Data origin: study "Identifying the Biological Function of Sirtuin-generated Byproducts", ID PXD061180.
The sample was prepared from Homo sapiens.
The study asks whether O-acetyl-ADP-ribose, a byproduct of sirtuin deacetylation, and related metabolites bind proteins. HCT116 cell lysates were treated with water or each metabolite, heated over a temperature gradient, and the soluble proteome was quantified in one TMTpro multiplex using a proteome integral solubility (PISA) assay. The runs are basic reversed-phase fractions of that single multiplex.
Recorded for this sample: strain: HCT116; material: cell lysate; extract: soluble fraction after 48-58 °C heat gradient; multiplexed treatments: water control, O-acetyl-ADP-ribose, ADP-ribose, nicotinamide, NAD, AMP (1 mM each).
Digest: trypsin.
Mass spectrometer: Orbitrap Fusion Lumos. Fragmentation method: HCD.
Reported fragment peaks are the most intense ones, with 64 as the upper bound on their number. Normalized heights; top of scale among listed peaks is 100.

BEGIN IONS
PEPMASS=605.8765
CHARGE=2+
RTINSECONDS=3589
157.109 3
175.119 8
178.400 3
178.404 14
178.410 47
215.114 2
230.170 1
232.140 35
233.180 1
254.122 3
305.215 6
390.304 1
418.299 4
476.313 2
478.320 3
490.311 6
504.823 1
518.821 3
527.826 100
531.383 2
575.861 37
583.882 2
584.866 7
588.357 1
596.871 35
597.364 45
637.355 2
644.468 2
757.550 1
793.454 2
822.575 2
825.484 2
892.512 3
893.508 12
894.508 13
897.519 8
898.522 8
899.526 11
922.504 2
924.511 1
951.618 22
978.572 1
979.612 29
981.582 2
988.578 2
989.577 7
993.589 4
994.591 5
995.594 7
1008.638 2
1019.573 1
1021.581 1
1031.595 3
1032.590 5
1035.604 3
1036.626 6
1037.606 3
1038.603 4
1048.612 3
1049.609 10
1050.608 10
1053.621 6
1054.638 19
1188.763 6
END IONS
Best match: (+304.21)-IILLAEGR + a sodium ion in place of a proton (+21.982 Da) (site open)
Match probability: 90%
From protein: Adenosylhomocysteinase (AHCY, P23526)
Protein positions: 336-343
Taxon: Homo sapiens
Annotated peaks: prec-NH3^2+ (597.364); y2 (232.140); prec-H2O^2+ (596.871); b6 (979.612); a6 (951.618); y1 (175.119); cleaved tag (305.215); b7 (1036.626); b1 (418.299); y1-H2O (157.109); y7 (793.454); a7 (1008.638); b2 (531.383); b3 (644.468); y2-NH3 (215.114); b4 (757.550); a1 (390.304)